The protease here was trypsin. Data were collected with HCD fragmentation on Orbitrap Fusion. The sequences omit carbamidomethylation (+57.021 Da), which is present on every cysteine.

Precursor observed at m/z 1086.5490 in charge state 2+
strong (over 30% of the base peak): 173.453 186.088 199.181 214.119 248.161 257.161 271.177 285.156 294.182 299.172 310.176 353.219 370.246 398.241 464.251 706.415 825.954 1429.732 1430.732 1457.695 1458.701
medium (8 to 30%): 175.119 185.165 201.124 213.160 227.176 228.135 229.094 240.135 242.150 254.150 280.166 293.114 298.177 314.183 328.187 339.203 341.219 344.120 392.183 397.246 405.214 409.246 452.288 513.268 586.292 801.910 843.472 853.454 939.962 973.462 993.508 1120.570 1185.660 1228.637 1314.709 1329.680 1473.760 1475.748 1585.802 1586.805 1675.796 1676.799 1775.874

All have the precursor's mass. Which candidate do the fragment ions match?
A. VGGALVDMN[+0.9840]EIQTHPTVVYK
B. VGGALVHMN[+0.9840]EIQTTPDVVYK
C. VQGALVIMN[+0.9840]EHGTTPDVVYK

Choice A, VGGALVDMN[+0.9840]EIQTHPTVVYK.

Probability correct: 99%
Annotated peaks: 310.176 -> y2, 409.246 -> y3, 706.415 -> y6, 843.472 -> y7, 1185.660 -> y10, 1314.709 -> y11, 1429.732 -> y12, 1675.796 -> y14, 214.119 -> b3, 285.156 -> b4, 398.241 -> b5, 257.161 -> a4, 370.246 -> a5, 186.088 -> internal GGA, 242.150 -> internal GAL, 280.166 -> internal PTV-H2O, 298.177 -> internal PTV, 299.172 -> internal GGAL, 328.187 -> internal LVD, 341.219 -> internal GALV, 397.246 -> internal PTVV, 1430.732 -> y12 M+1, 1676.799 -> y14 M+1